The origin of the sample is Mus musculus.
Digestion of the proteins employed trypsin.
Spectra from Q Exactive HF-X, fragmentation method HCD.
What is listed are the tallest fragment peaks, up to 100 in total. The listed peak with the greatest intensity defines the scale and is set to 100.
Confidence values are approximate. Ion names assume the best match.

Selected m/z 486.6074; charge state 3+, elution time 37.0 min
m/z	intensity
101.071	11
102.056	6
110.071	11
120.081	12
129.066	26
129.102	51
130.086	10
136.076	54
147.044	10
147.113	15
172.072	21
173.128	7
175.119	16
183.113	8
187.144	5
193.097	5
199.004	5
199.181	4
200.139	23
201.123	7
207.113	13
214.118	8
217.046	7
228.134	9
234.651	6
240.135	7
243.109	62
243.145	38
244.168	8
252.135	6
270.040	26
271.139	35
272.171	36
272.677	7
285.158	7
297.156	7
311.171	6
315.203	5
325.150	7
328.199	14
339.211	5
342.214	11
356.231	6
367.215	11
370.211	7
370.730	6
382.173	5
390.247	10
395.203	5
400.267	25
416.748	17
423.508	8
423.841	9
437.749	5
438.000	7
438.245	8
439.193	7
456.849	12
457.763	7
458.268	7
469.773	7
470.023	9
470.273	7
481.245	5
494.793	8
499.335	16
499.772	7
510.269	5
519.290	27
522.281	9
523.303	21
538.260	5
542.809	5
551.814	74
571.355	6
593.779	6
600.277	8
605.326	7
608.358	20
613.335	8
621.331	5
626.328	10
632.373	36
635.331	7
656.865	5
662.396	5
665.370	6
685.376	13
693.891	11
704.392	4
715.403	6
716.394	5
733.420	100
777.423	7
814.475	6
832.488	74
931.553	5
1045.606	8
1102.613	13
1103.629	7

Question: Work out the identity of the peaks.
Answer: 147.11 y1 +K; 390.25 y3 +RS; 519.29 y4 +E; 632.37 y5 +I; 733.42 y6 +T; 367.22 y6++; 832.49 y7 +V; 416.75 y7++; 931.55 y8 +V; 494.79 y9++ +G; 1045.61 y10 +G; 523.30 y10++; 1102.61 y11 +G; 551.81 y11++; 608.36 y12++ +L; 693.89 y14++ +GN; 129.07 b2 +AG; 243.11 b3 +N; 626.33 b8; 129.10 y1-H2O; 130.09 y1-NH3; 715.40 y6-H2O; 716.39 y6-NH3; 814.48 y7-H2O; 542.81 y11-H2O++; 656.87 y13-NH3++; 685.38 y14-NH3++; 395.20 b5-H2O; 101.07 a2; 172.07 int(GN); 173.13 int(VT-CO); 183.11 int(VT-H2O); 200.14 int(NL-CO); 201.12 int(VT); 214.12 int(GGV); 228.13 int(NL); 271.14 int(GGGV); 285.16 int(GNL); 102.06 Imm-E

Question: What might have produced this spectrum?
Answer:
- AGNLGGGVVTIERSK: confident